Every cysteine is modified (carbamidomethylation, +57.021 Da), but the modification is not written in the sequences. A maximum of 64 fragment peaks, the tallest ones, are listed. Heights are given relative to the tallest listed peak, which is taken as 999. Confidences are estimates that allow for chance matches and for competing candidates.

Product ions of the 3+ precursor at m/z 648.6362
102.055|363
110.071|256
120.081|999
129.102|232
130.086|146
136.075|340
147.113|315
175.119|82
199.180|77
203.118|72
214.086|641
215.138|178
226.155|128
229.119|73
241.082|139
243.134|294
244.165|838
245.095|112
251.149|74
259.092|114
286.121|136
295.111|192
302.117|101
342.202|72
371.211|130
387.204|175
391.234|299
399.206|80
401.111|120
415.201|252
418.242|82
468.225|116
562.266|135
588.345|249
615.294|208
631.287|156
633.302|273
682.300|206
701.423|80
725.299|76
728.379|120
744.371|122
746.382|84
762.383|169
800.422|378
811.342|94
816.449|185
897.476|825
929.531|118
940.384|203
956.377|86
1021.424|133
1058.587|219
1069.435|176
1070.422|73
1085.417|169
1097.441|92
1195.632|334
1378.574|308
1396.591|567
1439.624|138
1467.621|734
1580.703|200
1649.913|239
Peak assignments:
y1 +K	147.113
y2 +P	244.165
y3 +F	391.234
y5 +CM	682.300
y6 +E	811.342
y7 +E	940.384
y8 +E	1069.435
b2 +PM(+15.99)	245.095
b3 +G	302.117
b4 +I	415.201
b5 +F	562.266
b7 +SI	762.383
y1-H2O	129.102
y1-NH3	130.086
y2-H2O	226.155
b6-H2O	631.287
b7-H2O	744.371
a4	387.204
imm. E	102.055
imm. F	120.081
Possible peptides:
* PM(+15.99)GIFSILEEECMFPK - more likely than not, 70%
* P(+15.99)MGIFSILEEECMFPK - less likely, 30%
The doubt is over which residue is modified.

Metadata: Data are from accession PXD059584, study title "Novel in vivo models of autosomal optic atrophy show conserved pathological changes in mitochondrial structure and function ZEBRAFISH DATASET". The sample is from Danio rerio. Recorded for this sample: material: larval heads. Digestion: trypsin. The experiment used Q Exactive as its mass spectrometer. Fragments with a clear isotope pattern were recalculated as singly charged ions.